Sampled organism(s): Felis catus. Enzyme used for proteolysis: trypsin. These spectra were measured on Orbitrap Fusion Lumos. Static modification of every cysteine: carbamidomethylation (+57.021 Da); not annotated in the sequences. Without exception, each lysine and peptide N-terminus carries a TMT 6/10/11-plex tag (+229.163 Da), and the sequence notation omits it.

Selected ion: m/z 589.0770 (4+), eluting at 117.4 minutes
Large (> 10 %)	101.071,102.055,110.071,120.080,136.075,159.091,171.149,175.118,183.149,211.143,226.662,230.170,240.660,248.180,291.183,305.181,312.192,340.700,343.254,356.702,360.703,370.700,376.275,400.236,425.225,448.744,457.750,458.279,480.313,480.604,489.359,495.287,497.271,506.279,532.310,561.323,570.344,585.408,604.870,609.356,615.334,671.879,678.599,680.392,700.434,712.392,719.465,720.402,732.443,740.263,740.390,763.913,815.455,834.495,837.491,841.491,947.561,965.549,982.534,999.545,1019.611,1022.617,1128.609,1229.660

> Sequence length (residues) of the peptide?
Residues: 18.

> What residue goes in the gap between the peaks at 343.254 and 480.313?
The spacing comes out at 137.059. That corresponds to histidine (H), residue mass 137.059.

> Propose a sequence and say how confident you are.
LHEAFSPITYQHDLALLR
P(correct): 99%
Other possibilities: none found

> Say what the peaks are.
305.181: b3++, 340.700: b4++, 230.170: cleaved tag, 700.434: y6, 837.491: y7, 110.071: Imm-H, 480.313: b2, 120.080: Imm-F, 615.334: y10++, 965.549: y8, 720.402: y12++, 343.254: b1, 680.392: b4, 1229.660: y10, 136.075: Imm-Y, 183.149: int PI-CO, 506.279: b7++, 585.408: y5, 240.660: b2++, 1128.609: y9, 609.356: b3, 211.143: int PI, 175.118: y1, 457.750: b6++, 763.913: y13++, 448.744: b6-H2O++, 102.055: Imm-E, 671.879: y11++, 312.192: int PIT, 497.271: b7-H2O++, 101.071: Imm-Q, 480.604: y12+++

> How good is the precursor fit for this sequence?
The calculated m/z equals 589.0771; accordingly, the error equals -0.2 ppm.

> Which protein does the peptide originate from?
Coagulation factor XII (F12, A0ABI7YBM7), residues 441 to 458.

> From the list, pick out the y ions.
y1, y5, y6, y7, y8, y9, y10, y11, y12 and y13.

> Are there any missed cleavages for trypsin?
Missed cleavages: none.